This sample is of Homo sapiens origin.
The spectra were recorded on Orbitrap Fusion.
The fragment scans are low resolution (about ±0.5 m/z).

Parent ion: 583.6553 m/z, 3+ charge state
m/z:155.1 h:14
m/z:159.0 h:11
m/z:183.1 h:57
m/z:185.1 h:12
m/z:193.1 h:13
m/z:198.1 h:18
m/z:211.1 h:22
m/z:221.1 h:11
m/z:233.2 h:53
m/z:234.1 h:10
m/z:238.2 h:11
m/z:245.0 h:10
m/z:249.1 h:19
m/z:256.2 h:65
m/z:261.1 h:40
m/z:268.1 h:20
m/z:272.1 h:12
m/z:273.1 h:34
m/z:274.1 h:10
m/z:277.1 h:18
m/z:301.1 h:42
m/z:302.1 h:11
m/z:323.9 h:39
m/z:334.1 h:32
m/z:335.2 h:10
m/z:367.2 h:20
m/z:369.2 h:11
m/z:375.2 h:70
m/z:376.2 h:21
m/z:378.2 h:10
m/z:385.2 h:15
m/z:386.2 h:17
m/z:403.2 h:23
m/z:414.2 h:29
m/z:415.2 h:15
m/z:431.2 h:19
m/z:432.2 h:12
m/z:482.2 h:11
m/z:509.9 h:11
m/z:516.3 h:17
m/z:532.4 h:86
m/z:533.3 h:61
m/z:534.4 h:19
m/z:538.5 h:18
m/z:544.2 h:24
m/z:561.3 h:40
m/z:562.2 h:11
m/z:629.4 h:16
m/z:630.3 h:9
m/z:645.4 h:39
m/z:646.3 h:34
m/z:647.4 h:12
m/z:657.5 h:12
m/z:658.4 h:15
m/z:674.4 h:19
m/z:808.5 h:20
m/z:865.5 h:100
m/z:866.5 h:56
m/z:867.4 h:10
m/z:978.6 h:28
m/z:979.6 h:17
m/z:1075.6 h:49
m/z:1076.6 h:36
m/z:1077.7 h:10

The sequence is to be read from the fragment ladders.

The 3+ precursor at m/z 583.6553 corresponds to a neutral mass of 1747.944 Da.

y fragments, read from the C-terminus, starting with one water and one proton (19.018):
y(n) 155.1: +136.1 = a gap (residues unknown)
y(n) 256.2: +101.1 = T
y(n) 385.2: +129.0 = E
y(n) 532.4: +147.2 = F
y(n) 645.4: +113.0 = L/I
y(n) 808.5: +163.1 = Y
y(n) 865.5: +57.0 = G
y(n) 978.6: +113.1 = L/I
y(n) 1075.6: +97.0 = P
Whole peptide (MH+) minus the last y ion: 673.4 = a gap (residues unknown)

b fragments, read from the N-terminus, starting with one proton (1.007):
b2 261.1: +260.1 = a gap that fits E + M, or F + L/I, or L/I + M(+15.99), or P + Y (order open)
b3 375.2: +114.1 = N
b4 561.3: +186.1 = W
b5 674.4: +113.1 = L/I

From these steps alone: [260.1 Da]NWLPLGYLFET[136.1 Da]. L is written for L/I.

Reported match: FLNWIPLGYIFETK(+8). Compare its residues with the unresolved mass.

260.1 Da is FL, whose residues add up to 260.152.
136.1 Da is K(+8), whose residues add up to 136.109.
Its calculated mass is 1747.943 Da, and the precursor gives 1747.944.

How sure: very high, 99%
Ion assignments: 865.5: y7 | 532.4: y4 | 375.2: b3 | 256.2: y2 | 866.5: y7 iso1 | 233.2: a2 | 1075.6: y9 | 561.3: b4 | 261.1: b2 | 645.4: y5 | 1076.6: y9 iso1 | 978.6: y8 | 376.2: b3 iso1 | 808.5: y6 | 367.2: y3-H2O | 674.4: b5 | 538.5: y9 2+ | 979.6: y8 iso1 | 385.2: y3 | 155.1: y1 | 193.1: y3 2+ | 562.2: b4 iso1 | 159.0: Imm-W | 238.2: y2-H2O